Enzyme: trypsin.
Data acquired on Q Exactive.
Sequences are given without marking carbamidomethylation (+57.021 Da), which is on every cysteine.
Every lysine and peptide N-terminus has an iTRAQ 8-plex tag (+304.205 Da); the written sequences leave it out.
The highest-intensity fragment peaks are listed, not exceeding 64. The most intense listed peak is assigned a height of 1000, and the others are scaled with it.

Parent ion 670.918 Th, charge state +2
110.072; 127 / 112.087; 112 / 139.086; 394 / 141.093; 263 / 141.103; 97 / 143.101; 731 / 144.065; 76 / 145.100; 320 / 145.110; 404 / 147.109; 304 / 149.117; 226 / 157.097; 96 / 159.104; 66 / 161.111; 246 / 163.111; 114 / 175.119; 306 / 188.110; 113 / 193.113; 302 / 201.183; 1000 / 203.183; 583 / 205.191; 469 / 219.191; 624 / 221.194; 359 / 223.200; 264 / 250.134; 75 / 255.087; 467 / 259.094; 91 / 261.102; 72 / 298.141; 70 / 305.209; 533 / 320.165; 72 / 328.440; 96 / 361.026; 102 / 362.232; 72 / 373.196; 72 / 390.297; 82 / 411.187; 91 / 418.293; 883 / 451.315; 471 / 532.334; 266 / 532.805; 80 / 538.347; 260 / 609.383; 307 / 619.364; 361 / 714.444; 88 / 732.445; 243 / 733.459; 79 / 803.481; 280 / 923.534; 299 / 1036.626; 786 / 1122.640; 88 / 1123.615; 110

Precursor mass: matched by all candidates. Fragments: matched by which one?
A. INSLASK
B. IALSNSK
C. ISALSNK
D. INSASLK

Option: A; peptide: INSLASK. Matched b and y ion counts: 9 for A, 5 for B, 3 for C and 5 for D.

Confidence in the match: 99%
Matched peaks: 451.315 (y1), 538.347 (y2), 609.383 (y3), 923.534 (y6), 418.293 (b1), 532.334 (b2), 619.364 (b3), 732.445 (b4), 803.481 (b5), 714.444 (b4-H2O), 390.297 (a1), 305.209 (whole tag)